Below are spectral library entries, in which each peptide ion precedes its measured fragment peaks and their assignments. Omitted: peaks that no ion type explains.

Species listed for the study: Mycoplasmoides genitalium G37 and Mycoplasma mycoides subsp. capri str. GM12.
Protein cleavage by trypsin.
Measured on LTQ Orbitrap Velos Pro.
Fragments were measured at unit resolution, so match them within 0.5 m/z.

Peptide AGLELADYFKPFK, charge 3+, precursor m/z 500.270
242.1/5.09 b3
371.2/6.47 b4
372.4/1.47 b4 M+1
415.5/6.21 y6^2+
456.4/2.00 a5
457.8/52.83 y11^3+
472.7/3.71 y7^2+
476.8/2.35 y12^3+
484.4/13.53 b5
485.5/2.65 b5 M+1
508.6/22.69 y8^2+
565.1/63.43 y9^2+
629.6/100.00 y10^2+
686.2/43.02 y11^2+
714.7/40.94 y12^2+
Estimated probability: 99%